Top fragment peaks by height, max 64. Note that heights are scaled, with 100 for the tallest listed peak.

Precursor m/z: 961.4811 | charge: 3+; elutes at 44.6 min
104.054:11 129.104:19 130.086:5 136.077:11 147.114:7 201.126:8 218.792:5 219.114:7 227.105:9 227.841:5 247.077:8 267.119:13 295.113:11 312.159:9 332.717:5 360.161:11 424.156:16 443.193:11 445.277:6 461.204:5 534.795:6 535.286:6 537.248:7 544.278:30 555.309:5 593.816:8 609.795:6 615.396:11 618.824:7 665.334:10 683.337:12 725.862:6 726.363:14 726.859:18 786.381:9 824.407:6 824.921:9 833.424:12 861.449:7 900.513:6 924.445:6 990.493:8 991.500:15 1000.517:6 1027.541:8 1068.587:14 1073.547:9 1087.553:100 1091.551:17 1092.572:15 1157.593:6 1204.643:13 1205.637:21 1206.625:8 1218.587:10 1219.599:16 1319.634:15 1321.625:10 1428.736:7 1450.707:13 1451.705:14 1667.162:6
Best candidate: YMELKPDLTIMDITMPEMDGLQAVK (very strong, 99%)
PTMs: none
Elemental formula: C126H208N28O40S4
Theoretical neutral mass: 2881.3985 Da
Cleavages seen: 15 of 24
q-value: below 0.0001
Protein: Stage 0 sporulation protein A homolog (DEACI_0261, A0A8S0W9X6)
Precursor neutral mass: 2881.421 Da
Stretches of unproven order: Y1-M2, P6-L8, M11-D12, P16-E17, M18-D19, G20-L21, Q22-V24
Explained peaks:
| m/z | ion |
|---|---|
| 147.114 | y1 |
| 445.277 | y4 |
| 615.396 | y6 |
| 861.449 | y8 |
| 1087.553 | y10 |
| 544.278 | y10++ |
| 1218.587 | y11 |
| 609.795 | y11++ |
| 1319.634 | y12 |
| 295.113 | b2 |
| 424.156 | b3 |
| 537.248 | b4 |
| 665.334 | b5 |
| 990.493 | b8 |
| 1091.551 | b9 |
| 1204.643 | b10 |
| 1450.707 | b12 |
| 725.862 | b12++ |
| 1219.599 | b21++ |
| 129.104 | y1-H2O |
| 130.086 | y1-NH3 |
| 1073.547 | b9-H2O |
| 593.816 | b10-H2O++ |
| 824.407 | b14-NH3++ |
| 267.119 | a2 |
| 227.105 | internal PE |
| 247.077 | internal MD |
| 360.161 | internal IMD |
| 104.054 | immonium M |
| 136.077 | immonium Y |
| 1451.705 | b12 isotope |

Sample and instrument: The sample was sourced from Acididesulfobacillus acetoxydans. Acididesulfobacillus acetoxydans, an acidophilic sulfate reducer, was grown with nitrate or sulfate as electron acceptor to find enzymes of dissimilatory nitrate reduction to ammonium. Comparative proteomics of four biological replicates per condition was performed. Cells sonicated, proteins reduced, alkylated, captured by protein aggregation capture, trypsin digested, C8 cleanup; nanoLC EASY-nLC1000 C18 50 min gradient, Orbitrap Exploris 480 DDA, MaxQuant LFQ. Conditions of this sample: strain: DSM 29876; material: cells; medium: anoxic basal medium with glycerol and yeast extract; time: mid-exponential phase; treatment: nitrate as electron acceptor (20 mM nitrate). Protease used: trypsin. Instrument: Orbitrap Exploris 480; fragmentation: HCD.